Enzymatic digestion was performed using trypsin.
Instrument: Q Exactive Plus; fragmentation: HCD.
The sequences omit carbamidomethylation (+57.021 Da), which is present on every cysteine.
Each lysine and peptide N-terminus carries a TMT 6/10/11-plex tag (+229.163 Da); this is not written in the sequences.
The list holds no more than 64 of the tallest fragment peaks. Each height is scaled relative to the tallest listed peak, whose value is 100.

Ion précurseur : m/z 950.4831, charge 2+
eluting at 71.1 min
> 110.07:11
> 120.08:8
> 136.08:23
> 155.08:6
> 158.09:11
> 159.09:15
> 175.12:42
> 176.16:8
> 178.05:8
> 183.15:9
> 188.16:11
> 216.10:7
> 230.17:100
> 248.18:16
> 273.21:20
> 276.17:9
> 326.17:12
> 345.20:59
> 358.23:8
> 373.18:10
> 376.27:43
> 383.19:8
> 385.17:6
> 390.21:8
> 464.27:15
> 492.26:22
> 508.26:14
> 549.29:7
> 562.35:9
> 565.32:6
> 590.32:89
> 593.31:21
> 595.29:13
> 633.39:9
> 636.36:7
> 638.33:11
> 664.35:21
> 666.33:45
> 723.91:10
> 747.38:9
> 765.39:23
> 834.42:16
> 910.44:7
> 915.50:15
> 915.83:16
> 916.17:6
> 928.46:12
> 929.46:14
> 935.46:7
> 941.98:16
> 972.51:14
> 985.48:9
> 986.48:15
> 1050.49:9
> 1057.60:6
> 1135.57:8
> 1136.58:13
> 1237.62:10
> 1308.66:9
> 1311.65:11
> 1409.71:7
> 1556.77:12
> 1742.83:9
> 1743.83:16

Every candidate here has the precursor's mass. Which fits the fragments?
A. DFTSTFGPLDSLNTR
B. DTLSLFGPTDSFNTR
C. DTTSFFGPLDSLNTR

A = DFTSTFGPLDSLNTR. Ion types: b and y; matched: 11 for A, 4 for B and 9 for C.

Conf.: 99%
What each peak is: 175.12 y(1); 276.17 y(2); 390.21 y(3); 590.32 y(5); 915.50 y(8); 972.51 y(9); 345.20 b(1); 492.26 b(2); 593.31 b(3); 928.46 b(6); 985.48 b(7); 158.09 y(1)-17; 373.18 y(3)-17; 910.44 b(6)-18; 464.27 a(2); 565.32 a(3); 326.17 int(PLD); 383.19 int(GPLD); 120.08 imm(F); 230.17 whole tag; 929.46 b(6)+i